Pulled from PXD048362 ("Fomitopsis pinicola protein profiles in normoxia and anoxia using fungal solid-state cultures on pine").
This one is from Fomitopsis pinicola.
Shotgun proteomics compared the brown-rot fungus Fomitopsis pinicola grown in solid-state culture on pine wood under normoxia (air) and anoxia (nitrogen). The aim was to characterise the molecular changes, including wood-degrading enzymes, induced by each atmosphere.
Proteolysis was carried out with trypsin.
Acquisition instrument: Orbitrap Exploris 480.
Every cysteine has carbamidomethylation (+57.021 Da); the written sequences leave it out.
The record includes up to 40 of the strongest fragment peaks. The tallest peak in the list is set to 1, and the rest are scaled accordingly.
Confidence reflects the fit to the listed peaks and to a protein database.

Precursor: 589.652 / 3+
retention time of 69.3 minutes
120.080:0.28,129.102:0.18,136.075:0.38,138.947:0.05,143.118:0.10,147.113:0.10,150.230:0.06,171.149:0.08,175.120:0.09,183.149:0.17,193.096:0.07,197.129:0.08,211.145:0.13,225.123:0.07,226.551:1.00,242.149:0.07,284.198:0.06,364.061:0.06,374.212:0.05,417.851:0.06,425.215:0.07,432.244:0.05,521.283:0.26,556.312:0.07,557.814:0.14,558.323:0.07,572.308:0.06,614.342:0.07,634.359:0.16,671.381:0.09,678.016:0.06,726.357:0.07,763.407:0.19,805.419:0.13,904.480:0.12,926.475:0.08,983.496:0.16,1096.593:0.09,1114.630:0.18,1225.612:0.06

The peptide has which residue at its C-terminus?
Arginine, written R.

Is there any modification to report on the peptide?
Nope.

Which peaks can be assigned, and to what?
175.120 y1 +R, 374.212 y3 +QA, 521.283 y4 +F, 634.359 y5 +L, 763.407 y6 +E, 926.475 y7 +Y, 983.496 y8 +G, 1096.593 y9 +I, 671.381 b6, 120.080 immonium F, 136.075 immonium Y

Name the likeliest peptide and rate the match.
VSDKLQIGYELFQAR
Confidence: 99%